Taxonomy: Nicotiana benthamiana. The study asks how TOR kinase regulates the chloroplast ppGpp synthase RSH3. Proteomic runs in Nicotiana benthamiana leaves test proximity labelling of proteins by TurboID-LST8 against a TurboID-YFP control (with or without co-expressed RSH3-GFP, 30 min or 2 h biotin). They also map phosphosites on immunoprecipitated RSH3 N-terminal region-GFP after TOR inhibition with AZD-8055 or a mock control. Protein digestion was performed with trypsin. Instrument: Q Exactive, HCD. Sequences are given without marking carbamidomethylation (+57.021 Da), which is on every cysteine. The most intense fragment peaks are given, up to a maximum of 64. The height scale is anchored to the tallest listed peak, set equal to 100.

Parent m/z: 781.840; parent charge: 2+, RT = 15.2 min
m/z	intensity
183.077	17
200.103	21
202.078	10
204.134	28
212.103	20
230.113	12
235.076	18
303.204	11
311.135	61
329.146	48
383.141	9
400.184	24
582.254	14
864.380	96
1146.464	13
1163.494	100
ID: [Acetyl]-GTQAPSDPNYNNDK
Certainty: 60%
Annotated peaks:
183.077	17	b2-H2O
200.103	21	internal-QA
202.078	10	?
204.134	28	?
212.103	20	internal-PN
230.113	12	internal-TQ
235.076	18	?
303.204	11	?
311.135	61	b3-H2O
329.146	48	b3
383.141	9	?
400.184	24	b4
582.254	14	y10++
864.380	96	y7
1146.464	13	y10-NH3
1163.494	100	y10